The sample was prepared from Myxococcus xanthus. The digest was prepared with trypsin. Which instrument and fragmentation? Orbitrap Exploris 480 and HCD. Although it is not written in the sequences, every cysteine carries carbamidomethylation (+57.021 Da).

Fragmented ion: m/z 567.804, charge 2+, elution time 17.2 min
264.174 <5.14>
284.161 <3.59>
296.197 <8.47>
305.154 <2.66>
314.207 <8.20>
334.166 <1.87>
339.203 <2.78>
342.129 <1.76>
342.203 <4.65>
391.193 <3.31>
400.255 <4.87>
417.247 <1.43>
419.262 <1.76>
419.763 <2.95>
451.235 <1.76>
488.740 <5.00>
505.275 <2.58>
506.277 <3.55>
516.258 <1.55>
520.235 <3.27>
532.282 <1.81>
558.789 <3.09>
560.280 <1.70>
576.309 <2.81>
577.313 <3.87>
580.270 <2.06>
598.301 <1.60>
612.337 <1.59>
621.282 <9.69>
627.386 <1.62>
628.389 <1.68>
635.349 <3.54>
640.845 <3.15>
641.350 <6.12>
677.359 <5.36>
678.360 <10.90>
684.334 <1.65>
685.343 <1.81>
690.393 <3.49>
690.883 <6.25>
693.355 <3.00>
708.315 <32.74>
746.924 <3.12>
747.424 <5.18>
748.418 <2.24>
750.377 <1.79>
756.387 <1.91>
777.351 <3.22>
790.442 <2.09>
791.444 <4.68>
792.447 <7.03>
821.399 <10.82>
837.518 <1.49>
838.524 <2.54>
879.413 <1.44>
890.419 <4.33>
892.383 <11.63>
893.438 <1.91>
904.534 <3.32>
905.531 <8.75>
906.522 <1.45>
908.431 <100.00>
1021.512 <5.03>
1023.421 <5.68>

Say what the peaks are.
391.193 = y3; 520.235 = y4; 621.282 = y5; 708.315 = y6; 821.399 = y7; 908.431 = y8; 1021.512 = y9; 314.207 = b3; 890.419 = y8-H2O; 296.197 = b3-H2O

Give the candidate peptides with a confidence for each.
LISLSTETDR
Confidence: 0.99
Could also be: none
Likely also present: VELLTAGTTAR (2+, m/z 566.32): 342.203 = b3; 505.275 = y5; 576.309 = y6; 677.359 = y7; 790.442 = y8